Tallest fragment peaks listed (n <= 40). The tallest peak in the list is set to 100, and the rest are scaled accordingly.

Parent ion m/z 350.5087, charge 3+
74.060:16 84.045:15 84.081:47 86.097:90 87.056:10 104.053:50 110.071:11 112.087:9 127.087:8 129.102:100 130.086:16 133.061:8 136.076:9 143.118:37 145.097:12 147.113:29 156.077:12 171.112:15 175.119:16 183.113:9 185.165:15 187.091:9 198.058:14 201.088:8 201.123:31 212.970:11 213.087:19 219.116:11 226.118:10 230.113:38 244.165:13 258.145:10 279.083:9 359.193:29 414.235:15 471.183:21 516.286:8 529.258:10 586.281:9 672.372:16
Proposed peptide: M[Oxidation]MVANKPDK
ID confidence: uncertain, 60%
Other possibilities: MM[Oxidation]VANKPDK [uncertain, 40%]
Protein's organism: Bos taurus
Peak identities (best match): y1++ (74.060); Imm-K-NH3 (84.081); Imm-N (87.056); Imm-M (104.053); y1-H2O+ (129.102); y1-NH3+ (130.086); y1+ (147.113); b2+ (279.083); y3+ (359.193); y6+ (672.372)

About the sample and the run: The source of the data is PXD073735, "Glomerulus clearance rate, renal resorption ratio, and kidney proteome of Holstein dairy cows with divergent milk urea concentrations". The sample was prepared from Bos taurus. Sample details: strain: German Holstein; material: kidney cortex and medulla; medium: total mixed ration, 15% crude protein. Digestion of the proteins employed trypsin. Acquisition instrument: Q Exactive HF.